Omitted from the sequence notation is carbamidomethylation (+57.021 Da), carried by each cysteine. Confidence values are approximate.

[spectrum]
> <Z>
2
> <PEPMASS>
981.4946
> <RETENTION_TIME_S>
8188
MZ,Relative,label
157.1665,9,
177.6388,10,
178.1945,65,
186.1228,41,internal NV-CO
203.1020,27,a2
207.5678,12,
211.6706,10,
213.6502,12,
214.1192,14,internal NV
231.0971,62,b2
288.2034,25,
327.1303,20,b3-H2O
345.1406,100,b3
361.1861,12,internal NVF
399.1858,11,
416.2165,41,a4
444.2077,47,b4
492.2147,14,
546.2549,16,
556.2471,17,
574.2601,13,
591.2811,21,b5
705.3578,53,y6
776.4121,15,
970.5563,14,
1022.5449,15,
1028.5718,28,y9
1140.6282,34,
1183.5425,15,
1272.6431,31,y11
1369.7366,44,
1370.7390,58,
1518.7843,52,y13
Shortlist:
* TENVFVDEPLIHATTYI	0.90
Modified residues: none
Elemental formula: C90H136N20O29
Calculated monoisotopic mass: 1960.9782 Da
Error: -1.8 ppm
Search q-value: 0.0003
Protein: Kinectin (KTN1, Q86UP2)
Protein's organism: Homo sapiens
Neutral mass: 1960.975 Da
Cleavage: one end was not made by the enzyme
Stretches of unproven order: T1-E2, D7-E8, P9-I11, H12-I17

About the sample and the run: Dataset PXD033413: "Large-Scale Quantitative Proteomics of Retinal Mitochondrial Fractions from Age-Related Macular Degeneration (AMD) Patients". Taxon: Homo sapiens. Sample details: material: retinal pigment epithelium, organelle-enriched fraction; clinical group: no AMD (Minnesota Grading System stage 1). Protease: trypsin. Measurements were performed with Orbitrap Fusion Lumos as the instrument.